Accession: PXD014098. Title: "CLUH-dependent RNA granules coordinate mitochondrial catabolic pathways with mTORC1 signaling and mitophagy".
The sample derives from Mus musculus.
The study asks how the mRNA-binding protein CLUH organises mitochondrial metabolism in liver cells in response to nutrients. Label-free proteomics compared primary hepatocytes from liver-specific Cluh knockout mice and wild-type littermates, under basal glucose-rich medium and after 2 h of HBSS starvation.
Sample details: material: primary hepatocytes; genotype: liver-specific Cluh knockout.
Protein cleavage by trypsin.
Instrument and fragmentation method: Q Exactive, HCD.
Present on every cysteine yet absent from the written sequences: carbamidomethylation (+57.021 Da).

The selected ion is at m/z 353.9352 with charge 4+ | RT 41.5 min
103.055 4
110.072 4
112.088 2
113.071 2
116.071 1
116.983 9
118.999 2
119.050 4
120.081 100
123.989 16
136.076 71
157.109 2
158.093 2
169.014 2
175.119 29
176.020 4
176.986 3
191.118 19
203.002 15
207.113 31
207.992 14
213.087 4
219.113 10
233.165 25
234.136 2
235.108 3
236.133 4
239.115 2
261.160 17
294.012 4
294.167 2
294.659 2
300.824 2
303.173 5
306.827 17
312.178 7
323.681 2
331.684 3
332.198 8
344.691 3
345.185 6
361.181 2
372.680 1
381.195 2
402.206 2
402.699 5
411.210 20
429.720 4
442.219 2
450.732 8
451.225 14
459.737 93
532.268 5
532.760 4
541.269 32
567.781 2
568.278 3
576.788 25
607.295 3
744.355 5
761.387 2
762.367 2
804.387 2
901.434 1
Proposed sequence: LFAYPDTHRHR
Confidence: 0.99
Modifications: none
Monoisotopic mass: 1411.7109 Da
Share of listed intensity explained: 86%
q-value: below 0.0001
Annotated peaks:
- 120.081: Imm-F
- 459.737: y7^2
- 136.076: Imm-Y
- 541.269: y8^2
- 207.113: int(AY-CO)
- 175.119: y1
- 233.165: a2
- 576.788: y9^2
- 411.210: y6^2
- 191.118: int(FA-CO)
- 306.827: y7^3
- 261.160: b2
- 451.225: y7-NH3^2
- 219.113: int(FA)
- 332.198: b3
- 450.732: y7-H2O^2
- 312.178: y2
- 345.185: y5-NH3^2
- 303.173: y4^2
- 402.699: y6-NH3^2
- 744.355: int(PDTHRH)
- 532.268: y8-H2O^2
- 532.760: y8-NH3^2
- 213.087: int(PD)
- 110.072: Imm-H
- 236.133: y5^3
- 235.108: int(AY)
- 607.295: int(PDTHR)
- 344.691: y5-H2O^2
- 568.278: y9-NH3^2
- 402.206: y6-H2O^2
- 294.659: y4-NH3^2
- 567.781: y9-H2O^2
- 157.109: y1-H2O
- 112.088: Imm-R-NH3
- 804.387: y6-NH3
- 294.167: y2-H2O
- 361.181: y8^3
- 239.115: int(TH)
- 158.093: y1-NH3
- 901.434: y7-NH3